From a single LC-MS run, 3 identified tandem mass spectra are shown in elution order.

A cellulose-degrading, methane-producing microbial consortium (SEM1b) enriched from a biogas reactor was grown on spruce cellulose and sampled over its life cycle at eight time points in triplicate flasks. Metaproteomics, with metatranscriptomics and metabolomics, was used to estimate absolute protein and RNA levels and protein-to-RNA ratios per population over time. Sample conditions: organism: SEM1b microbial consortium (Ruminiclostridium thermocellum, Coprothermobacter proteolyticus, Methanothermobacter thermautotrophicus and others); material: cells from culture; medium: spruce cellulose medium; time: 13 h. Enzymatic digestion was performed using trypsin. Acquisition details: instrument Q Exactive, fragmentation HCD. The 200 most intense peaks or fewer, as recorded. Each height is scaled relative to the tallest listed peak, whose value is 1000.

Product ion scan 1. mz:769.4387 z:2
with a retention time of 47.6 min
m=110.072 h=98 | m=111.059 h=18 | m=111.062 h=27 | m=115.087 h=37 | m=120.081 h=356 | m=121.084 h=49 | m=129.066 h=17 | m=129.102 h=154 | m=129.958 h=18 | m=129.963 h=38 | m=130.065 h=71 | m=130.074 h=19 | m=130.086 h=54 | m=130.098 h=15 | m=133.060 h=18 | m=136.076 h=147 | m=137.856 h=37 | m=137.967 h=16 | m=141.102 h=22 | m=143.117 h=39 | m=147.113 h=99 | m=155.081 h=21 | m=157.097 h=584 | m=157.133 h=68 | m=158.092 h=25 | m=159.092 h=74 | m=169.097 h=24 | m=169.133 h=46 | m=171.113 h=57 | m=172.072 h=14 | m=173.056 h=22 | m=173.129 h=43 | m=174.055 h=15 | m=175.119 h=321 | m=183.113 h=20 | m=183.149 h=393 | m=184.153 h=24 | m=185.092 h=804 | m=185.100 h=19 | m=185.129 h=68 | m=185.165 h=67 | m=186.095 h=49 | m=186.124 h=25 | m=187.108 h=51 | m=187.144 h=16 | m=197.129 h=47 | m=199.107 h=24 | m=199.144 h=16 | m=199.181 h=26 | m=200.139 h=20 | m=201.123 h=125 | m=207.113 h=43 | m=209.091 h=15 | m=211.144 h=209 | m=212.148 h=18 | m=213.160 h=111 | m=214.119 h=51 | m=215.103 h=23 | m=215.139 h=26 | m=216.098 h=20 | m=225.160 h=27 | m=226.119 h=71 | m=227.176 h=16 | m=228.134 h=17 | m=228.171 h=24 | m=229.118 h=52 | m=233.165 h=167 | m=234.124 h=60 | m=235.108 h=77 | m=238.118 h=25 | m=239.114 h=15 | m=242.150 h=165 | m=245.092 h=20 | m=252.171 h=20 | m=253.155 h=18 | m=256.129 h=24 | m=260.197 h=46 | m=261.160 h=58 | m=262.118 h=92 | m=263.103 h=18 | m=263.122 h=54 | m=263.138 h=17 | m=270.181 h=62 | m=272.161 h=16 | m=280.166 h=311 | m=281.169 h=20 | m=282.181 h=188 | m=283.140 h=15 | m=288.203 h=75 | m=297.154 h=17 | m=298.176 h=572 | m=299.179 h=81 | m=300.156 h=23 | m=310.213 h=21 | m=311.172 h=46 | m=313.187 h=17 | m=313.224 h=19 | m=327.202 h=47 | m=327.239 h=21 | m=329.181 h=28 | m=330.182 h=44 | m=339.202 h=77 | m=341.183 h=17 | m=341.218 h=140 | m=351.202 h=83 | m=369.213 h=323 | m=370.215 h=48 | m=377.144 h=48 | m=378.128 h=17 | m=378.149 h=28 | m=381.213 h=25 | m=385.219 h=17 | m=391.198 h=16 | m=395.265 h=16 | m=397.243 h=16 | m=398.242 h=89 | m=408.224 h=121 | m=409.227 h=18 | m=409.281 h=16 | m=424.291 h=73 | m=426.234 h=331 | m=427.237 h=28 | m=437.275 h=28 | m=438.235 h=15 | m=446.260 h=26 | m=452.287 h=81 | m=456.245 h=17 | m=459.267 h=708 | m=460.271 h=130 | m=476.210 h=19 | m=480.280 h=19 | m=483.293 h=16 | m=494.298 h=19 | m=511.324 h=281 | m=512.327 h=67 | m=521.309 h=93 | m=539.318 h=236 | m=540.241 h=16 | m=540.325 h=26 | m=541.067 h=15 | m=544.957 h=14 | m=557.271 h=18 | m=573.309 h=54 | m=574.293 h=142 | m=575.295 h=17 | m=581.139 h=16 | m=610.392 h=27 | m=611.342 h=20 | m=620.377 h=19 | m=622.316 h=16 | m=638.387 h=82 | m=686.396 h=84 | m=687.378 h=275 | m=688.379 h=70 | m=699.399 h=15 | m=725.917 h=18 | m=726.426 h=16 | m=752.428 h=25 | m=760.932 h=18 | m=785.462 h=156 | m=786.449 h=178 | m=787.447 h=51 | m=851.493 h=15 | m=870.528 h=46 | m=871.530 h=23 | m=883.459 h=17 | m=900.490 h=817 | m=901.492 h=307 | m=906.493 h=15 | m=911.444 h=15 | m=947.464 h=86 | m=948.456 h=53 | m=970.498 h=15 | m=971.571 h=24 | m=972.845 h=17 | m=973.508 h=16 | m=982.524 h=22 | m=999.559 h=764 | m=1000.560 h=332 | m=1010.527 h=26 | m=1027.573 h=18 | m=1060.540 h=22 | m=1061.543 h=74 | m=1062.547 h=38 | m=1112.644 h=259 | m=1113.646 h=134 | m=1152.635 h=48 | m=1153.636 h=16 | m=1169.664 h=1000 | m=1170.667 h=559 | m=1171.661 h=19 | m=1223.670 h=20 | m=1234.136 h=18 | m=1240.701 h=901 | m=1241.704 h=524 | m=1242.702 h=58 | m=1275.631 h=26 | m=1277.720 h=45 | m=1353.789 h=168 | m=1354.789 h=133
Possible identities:
  SPIAGLVNVLN(+0.98)GNIR (prob. 99%)
Modified residues: deamidation on N11; Precursor mass error: +0.3 ppm; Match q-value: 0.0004; Protein: Large ribosomal subunit protein uL10 (rplJ, A3DIZ2); Observed mass: 1536.863 Da
Fragment matches:
175.119 y1
288.203 y2
459.267 y4
574.293 y5
687.378 y6
786.449 y7
900.490 y8
999.559 y9
1112.644 y10
1169.664 y11
1240.701 y12
1353.789 y13
725.917 y14++
185.092 b2
298.176 b3
369.213 b4
426.234 b5
539.318 b6
638.387 b7
752.428 b8
851.493 b9
158.092 y1-NH3
385.219 y3-NH3
557.271 y5-NH3
883.459 y8-NH3
982.524 y9-NH3
1152.635 y11-NH3
1223.670 y12-NH3
280.166 b3-H2O
351.202 b4-H2O
408.224 b5-H2O
521.309 b6-H2O
620.377 b7-H2O
157.097 a2
270.181 a3
341.218 a4
398.242 a5
511.324 a6
610.392 a7
760.932 precursor-NH3++
129.066 internal AG
143.117 internal GL-CO
157.133 internal IA-CO
171.113 internal GL
172.072 internal GN
173.056 internal N(+0.98)G
183.149 internal PI-CO
185.129 internal IA
185.165 internal LV-CO
186.124 internal VN-CO
200.139 internal NI-CO
201.123 internal LN(+0.98)-CO
211.144 internal PI
213.160 internal LV
214.119 internal VN
228.134 internal NI
229.118 internal LN(+0.98)
242.150 internal IAG
282.181 internal PIA
313.187 internal VNV
327.202 internal LVN
339.202 internal PIAG
452.287 internal PIAGL
184.153 internal PI-CO isotope
212.148 internal PI isotope
281.169 b3-H2O isotope
299.179 b3 isotope
370.215 b4 isotope
409.227 b5-H2O isotope
427.237 b5 isotope
460.271 y4 isotope
512.327 a6 isotope
540.325 b6 isotope
575.295 y5 isotope
688.379 y6 isotope
787.447 y7 isotope
901.492 y8 isotope
1000.560 y9 isotope
1113.646 y10 isotope
1153.636 y11-NH3 isotope
1170.667 y11 isotope
1171.661 y11 2nd isotope
1241.704 y12 isotope
1242.702 y12 2nd isotope
1354.789 y13 isotope

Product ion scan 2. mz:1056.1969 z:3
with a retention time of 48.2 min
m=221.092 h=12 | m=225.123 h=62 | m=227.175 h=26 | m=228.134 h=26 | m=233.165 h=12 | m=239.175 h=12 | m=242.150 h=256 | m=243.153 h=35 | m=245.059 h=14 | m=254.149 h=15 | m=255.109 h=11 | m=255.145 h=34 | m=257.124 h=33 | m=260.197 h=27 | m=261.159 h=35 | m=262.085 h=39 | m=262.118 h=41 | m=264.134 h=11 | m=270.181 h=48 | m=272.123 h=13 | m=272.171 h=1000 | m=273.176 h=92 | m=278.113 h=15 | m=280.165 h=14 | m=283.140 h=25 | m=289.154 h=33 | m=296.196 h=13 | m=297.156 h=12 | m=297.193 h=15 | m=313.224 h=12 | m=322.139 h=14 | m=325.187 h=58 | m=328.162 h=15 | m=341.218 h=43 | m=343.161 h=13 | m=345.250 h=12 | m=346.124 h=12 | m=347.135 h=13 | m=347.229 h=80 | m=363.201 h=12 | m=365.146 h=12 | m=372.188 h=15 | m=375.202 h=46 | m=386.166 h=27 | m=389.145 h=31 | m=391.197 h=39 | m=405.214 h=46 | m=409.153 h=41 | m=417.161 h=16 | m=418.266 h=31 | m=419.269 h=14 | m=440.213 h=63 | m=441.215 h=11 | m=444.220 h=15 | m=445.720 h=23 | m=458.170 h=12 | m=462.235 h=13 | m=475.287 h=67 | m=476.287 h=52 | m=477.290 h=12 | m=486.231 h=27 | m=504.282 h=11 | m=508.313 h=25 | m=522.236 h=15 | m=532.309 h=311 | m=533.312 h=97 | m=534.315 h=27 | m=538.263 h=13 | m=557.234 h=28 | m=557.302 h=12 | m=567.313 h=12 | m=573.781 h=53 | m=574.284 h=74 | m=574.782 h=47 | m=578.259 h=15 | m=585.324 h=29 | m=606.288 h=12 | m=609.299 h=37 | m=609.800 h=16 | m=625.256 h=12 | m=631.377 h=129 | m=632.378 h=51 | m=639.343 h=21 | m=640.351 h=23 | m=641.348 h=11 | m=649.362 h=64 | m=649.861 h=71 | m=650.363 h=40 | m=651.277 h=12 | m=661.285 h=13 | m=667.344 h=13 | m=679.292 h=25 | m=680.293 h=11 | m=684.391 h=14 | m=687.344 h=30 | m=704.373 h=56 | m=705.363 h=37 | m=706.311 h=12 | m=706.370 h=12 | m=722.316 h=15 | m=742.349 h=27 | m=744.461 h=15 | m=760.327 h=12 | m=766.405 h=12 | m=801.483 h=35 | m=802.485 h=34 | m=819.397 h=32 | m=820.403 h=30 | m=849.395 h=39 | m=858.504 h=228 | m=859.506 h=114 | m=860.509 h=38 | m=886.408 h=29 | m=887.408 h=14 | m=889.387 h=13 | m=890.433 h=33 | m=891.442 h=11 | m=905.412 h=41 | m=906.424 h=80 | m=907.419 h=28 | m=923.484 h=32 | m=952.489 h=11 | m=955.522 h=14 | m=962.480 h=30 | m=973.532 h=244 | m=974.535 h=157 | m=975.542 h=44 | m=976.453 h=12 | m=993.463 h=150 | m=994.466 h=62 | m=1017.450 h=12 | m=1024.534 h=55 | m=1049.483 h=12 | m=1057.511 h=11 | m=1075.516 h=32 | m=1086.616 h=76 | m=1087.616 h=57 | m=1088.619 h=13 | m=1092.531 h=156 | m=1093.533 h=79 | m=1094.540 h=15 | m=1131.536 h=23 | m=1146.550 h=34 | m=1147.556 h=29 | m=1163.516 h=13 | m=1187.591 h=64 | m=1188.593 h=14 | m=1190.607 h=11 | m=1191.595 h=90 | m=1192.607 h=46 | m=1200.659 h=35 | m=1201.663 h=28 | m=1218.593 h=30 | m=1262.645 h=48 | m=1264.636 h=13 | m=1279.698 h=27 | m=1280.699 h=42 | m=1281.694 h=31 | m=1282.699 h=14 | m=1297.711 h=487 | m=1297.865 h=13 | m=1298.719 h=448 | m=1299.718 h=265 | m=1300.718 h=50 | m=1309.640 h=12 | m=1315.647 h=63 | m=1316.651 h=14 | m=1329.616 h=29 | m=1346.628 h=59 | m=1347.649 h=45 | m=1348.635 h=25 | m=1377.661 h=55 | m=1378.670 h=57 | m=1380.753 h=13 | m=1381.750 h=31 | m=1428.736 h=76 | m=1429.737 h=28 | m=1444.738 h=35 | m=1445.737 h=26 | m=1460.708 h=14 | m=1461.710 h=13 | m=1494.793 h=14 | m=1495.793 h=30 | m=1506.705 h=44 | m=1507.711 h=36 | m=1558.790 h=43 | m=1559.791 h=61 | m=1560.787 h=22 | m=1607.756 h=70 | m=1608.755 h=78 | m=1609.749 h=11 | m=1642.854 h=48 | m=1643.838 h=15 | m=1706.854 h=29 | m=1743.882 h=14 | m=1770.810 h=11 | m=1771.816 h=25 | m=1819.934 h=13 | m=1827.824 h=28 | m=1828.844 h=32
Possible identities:
  IQYGGSVNAANAAELFNM(+15.99)PNIDGGLVGGASLK at M+2 (prob. 95%)
Modified residues: oxidation on M18; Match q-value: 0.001; Protein: Triosephosphate isomerase (tpiA, A3DBQ1); Observed mass: 3165.569 Da (M+2 peak)
Fragment matches:
260.197 y2
347.229 y3
418.266 y4
475.287 y5
532.309 y6
631.377 y7
744.461 y8
801.483 y9
858.504 y10
973.532 y11
1086.616 y12
1200.659 y13
1297.711 y14
649.362 y14++
1444.738 y15
1558.790 y16
242.150 b2
405.214 b3
462.235 b4
606.288 b6
705.363 b7
819.397 b8
890.433 b9
1075.516 b11
1146.550 b12
1346.628 b14
955.522 y11-H2O
1279.698 y14-H2O
640.351 y14-H2O++
1380.753 y15-CH4SO
1494.793 y16-CH4SO
225.123 b2-NH3
444.220 b4-H2O
687.344 b7-H2O
1329.616 b14-NH3
221.092 internal YG
228.134 internal NI
233.165 internal LF-CO
257.124 internal NAA
261.159 internal LF
262.085 internal NM(+15.99)
262.118 internal FN
270.181 internal GLV
272.123 internal AAE
278.113 internal YGG
325.187 internal PNI
328.162 internal AANA
343.161 internal NID
365.146 internal YGGS
372.188 internal SVNA
375.202 internal LFN
386.166 internal NAAE
409.153 internal FNM(+15.99)
440.213 internal PNID
522.236 internal LFNM(+15.99)
243.153 b2 isotope
419.269 y4 isotope
441.215 internal PNID isotope
533.312 y6 isotope
534.315 y6 2nd isotope
632.378 y7 isotope
649.861 y14++ isotope
650.363 y14++ 2nd isotope
706.370 b7 isotope
802.485 y9 isotope
820.403 b8 isotope
859.506 y10 isotope
860.509 y10 2nd isotope
891.442 b9 isotope
974.535 y11 isotope
975.542 y11 2nd isotope
1087.616 y12 isotope
1088.619 y12 2nd isotope
1147.556 b12 isotope
1201.663 y13 isotope
1280.699 y14-H2O isotope
1281.694 y14-H2O 2nd isotope
1282.699 y14-H2O 3rd isotope
1298.719 y14 isotope
1299.718 y14 2nd isotope
1300.718 y14 3rd isotope
1381.750 y15-CH4SO isotope
1445.737 y15 isotope
1495.793 y16-CH4SO isotope
1559.791 y16 isotope
1560.787 y16 2nd isotope

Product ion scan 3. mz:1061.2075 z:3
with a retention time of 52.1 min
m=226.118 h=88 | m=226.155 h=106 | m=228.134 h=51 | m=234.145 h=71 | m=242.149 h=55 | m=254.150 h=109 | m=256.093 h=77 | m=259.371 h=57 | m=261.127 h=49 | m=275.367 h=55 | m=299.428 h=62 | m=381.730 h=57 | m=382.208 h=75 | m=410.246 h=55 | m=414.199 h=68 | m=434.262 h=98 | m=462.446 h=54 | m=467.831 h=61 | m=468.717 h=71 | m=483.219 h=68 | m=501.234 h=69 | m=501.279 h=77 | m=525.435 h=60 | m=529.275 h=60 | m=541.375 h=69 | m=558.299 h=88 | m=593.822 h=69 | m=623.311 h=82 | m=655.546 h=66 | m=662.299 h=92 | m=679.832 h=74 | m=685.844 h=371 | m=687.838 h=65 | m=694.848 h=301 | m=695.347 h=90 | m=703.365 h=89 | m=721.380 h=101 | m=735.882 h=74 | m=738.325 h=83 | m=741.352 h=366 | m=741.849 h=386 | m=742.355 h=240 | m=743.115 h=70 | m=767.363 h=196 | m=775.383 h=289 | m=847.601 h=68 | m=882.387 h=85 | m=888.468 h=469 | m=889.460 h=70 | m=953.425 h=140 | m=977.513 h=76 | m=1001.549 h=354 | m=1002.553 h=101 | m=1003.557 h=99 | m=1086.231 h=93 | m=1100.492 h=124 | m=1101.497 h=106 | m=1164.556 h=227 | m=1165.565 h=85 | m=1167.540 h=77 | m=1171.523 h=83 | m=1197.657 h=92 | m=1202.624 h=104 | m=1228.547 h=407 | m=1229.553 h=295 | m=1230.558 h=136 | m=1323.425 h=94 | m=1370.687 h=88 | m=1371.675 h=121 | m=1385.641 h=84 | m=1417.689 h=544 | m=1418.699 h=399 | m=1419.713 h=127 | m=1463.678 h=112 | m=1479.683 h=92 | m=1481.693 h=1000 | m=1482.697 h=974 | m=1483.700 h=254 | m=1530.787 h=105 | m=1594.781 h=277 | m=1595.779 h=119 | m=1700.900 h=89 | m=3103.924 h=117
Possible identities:
  TTSDKELILNADSVVLPGVGAFADAM(+15.99)DSLSK at M+1 (prob. 99%)
Modified residues: oxidation on M26; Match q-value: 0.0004; Protein: Imidazole glycerol phosphate synthase subunit HisH (hisH, A3DJF5); Observed mass: 3180.601 Da (M+1 peak)
Fragment matches:
234.145 y2
434.262 y4
767.363 y7
882.387 y8
953.425 y9
1100.492 y10
1171.523 y11
1228.547 y12
1481.693 y15
741.352 y15++
1594.781 y16
662.299 b6
775.383 b7
888.468 b8
1001.549 b9
501.279 b9++
558.299 b10++
593.822 b11++
694.848 b13++
1417.689 b28++
703.365 y7-CH4SO
1164.556 y12-CH4SO
1463.678 y15-H2O
1530.787 y16-CH4SO
1370.687 b13-H2O
1371.675 b13-NH3
685.844 b13-H2O++
228.134 internal LN
254.150 internal PGV
382.208 internal PGVGA
414.199 internal LNAD
529.275 internal PGVGAF
695.347 b13++ isotope
741.849 y15++ isotope
742.355 y15++ 2nd isotope
1002.553 b9 isotope
1003.557 b9 2nd isotope
1101.497 y10 isotope
1165.565 y12-CH4SO isotope
1229.553 y12 isotope
1230.558 y12 2nd isotope
1482.697 y15 isotope
1483.700 y15 2nd isotope
1595.779 y16 isotope